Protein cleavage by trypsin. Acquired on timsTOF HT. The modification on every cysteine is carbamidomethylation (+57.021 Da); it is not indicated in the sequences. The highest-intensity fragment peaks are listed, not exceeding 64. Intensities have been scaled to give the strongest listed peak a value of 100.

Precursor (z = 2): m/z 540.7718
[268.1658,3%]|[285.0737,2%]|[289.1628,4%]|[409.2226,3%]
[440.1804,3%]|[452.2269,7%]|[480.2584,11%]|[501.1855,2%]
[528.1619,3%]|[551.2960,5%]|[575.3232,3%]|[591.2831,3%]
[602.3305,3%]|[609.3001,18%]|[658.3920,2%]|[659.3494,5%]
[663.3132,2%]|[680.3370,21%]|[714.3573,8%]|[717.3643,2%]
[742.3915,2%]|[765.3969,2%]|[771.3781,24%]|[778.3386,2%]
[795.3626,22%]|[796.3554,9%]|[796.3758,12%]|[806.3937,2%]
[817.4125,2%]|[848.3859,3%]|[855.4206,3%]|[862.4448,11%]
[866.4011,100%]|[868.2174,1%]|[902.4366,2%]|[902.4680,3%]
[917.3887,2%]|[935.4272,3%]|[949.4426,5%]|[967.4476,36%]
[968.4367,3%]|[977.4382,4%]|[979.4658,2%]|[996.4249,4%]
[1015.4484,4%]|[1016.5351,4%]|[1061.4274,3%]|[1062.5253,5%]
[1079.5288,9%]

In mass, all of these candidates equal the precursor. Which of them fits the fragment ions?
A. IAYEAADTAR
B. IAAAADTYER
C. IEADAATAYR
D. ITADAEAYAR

D. The counts of b and y ions that match are 1 for A, 1 for B, 2 for C and 7 for D.

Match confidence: almost certain, 99%
Peak assignments:
  866.4011 y8
  967.4476 y9
  795.3626 y7
  680.3370 y6
  609.3001 y5
  480.2584 y4
  949.4426 y9-H2O
  409.2226 y3
  591.2831 y5-H2O
  848.3859 y8-H2O
  268.1658 b3-H2O
  778.3386 y7-NH3
  663.3132 y6-NH3